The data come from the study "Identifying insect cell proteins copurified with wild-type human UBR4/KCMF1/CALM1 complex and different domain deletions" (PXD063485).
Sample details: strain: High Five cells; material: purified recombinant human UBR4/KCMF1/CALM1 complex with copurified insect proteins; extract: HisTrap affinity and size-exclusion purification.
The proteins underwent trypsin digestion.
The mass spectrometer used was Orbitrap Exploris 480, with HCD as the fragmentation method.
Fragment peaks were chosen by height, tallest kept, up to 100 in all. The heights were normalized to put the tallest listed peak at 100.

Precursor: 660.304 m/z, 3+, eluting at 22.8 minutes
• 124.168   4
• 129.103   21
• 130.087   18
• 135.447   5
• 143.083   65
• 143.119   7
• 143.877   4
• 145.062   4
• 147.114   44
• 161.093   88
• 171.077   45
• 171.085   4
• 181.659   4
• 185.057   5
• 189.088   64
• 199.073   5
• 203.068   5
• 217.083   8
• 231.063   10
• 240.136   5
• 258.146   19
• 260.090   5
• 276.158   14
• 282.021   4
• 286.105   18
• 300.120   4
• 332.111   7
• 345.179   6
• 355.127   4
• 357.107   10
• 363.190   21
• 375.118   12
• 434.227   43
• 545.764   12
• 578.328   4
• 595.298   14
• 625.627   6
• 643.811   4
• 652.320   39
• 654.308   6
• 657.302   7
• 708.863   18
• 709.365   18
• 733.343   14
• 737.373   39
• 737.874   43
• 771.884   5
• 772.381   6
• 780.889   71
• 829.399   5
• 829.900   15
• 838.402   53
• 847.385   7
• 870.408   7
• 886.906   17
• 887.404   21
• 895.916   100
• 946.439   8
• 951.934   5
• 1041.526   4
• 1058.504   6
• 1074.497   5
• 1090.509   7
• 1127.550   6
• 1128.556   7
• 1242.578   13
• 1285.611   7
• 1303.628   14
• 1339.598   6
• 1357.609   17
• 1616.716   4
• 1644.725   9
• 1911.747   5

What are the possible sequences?
STDDSGINVSRNPSDASEK
Confidence in the match: secure

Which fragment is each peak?
147.114 → y1
276.158 → y2
363.190 → y3
434.227 → y4
733.343 → y7
847.385 → y8
1090.509 → y10
545.764 → y10++
595.298 → y11++
1303.628 → y12
652.320 → y12++
708.863 → y13++
737.373 → y14++
780.889 → y15++
838.402 → y16++
895.916 → y17++
946.439 → y18++
189.088 → b2
1616.716 → b16
129.103 → y1-H2O
130.087 → y1-NH3
258.146 → y2-H2O
345.179 → y3-H2O
1285.611 → y12-H2O
643.811 → y12-NH3++
771.884 → y15-H2O++
772.381 → y15-NH3++
829.399 → y16-H2O++
886.906 → y17-H2O++
887.404 → y17-NH3++
171.077 → b2-H2O
286.105 → b3-H2O
161.093 → a2
654.308 → precursor-H2O+++
145.062 → int. SG
185.057 → int. DS-H2O
199.073 → int. TD-H2O
203.068 → int. DS
217.083 → int. TD
231.063 → int. DD
260.090 → int. DSG
300.120 → int. PSD
332.111 → int. TDD
375.118 → int. DDSG
709.365 → y13++ isotope
737.874 → y14++ isotope

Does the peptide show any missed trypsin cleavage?
Yes, 1; the enzyme did not cut after R11.

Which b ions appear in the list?
b2 and b16.

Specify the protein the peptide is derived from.
Rho guanine nucleotide exchange factor 1-like isoform X1 (LOC113497288, A0A7E5VW62), residues 469 to 487.